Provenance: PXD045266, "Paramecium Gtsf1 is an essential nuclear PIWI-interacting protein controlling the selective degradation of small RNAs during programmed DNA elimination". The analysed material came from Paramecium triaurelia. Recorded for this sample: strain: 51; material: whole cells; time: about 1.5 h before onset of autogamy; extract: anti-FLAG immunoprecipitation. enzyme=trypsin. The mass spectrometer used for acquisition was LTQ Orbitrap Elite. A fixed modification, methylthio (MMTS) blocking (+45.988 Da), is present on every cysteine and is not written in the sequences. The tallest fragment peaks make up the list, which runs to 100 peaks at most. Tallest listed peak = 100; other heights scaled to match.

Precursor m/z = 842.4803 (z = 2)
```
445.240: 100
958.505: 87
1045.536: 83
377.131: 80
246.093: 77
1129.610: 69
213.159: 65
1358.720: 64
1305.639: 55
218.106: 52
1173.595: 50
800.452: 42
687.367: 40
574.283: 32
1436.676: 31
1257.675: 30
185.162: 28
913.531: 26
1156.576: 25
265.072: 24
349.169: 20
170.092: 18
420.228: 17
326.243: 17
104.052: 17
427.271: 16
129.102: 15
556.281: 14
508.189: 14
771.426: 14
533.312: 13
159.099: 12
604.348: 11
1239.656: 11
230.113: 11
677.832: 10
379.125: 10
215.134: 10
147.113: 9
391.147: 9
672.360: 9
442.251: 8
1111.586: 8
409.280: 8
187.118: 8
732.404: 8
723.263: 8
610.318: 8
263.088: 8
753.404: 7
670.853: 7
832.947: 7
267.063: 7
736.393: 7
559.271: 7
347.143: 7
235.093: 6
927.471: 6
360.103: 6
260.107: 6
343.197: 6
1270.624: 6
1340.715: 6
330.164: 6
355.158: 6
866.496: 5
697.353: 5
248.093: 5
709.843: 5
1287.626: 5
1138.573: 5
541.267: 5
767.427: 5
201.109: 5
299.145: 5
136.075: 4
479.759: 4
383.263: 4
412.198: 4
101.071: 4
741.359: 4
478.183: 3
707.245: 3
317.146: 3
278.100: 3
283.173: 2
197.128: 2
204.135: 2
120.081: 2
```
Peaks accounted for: {"445.24": "y4", "1129.61": "y10", "213.16": "b2", "1358.72": "y12", "800.45": "y7", "687.37": "y6", "574.28": "y5", "1257.68": "y11", "185.16": "a2", "913.53": "y8", "326.24": "b3", "129.10": "y1-H2O", "771.43": "b7", "1239.66": "y11-H2O", "147.11": "y1", "409.28": "b4-H2O", "670.85": "y12-H2O^2", "343.20": "internal ITQ", "1340.72": "y12-H2O", "330.16": "internal SEI", "866.50": "b8-H2O", "101.07": "Imm-Q", "317.15": "internal TQS"}
Peptide call: VLITQSEIILEPNSK - 0.99
Chemical formula: C75H130N18O25
Calculated mass: 1682.9455 Da
Explained intensity: 38%
Bond coverage: 10 of 14
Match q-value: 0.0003
Measured neutral mass: 1682.946 Da
Order taken from the database: V1-L2, S6-E7, P12-S14